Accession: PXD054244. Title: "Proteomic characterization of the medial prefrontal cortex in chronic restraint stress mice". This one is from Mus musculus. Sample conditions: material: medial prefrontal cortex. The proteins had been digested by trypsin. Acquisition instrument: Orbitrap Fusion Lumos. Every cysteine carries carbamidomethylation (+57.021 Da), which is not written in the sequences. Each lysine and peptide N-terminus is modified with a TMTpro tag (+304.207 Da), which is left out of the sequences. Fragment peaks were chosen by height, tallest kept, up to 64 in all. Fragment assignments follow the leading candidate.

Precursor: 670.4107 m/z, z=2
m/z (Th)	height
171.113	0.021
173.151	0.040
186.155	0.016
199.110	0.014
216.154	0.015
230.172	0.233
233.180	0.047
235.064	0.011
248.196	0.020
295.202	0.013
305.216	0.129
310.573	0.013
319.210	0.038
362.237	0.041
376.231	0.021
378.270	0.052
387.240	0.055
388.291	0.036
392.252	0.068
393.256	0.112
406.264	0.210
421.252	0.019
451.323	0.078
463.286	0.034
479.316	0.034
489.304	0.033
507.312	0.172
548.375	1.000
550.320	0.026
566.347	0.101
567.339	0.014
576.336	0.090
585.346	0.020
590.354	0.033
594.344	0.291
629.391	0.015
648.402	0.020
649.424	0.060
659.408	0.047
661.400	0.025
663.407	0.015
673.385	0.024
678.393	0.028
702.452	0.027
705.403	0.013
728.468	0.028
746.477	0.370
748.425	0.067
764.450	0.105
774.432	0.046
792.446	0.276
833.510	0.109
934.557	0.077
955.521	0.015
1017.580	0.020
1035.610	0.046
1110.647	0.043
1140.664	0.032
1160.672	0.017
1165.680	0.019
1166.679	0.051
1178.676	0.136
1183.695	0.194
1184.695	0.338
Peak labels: 171.113 is int(PT-CO); 199.110 is int(PT); 305.216 is intact tag; 378.270 is a1; 406.264 is b1; 451.323 is y1; 479.316 is a2; 489.304 is b2-H2O; 507.312 is b2; 548.375 is y2; 566.347 is a3; 576.336 is b3-H2O; 594.344 is b3; 649.424 is y3; 661.400 is precursor-H2O++; 673.385 is b4-H2O; 728.468 is y4-H2O; 746.477 is y4; 764.450 is a5; 774.432 is b5-H2O; 792.446 is b5; 833.510 is y5; 934.557 is y6
Best candidate: TTSPTPK (99%)
Modified residues: only the fixed ones | Elemental formula: C47[13C]14H104N10[15N]4O18 | Error: +4.8 ppm | Intensity explained: 62% | Bond coverage: 6 of 6 | Protein match: Protein bassoon (Bsn, O88737) | Position in protein: 88-94 | Neutral mass: 1338.807 Da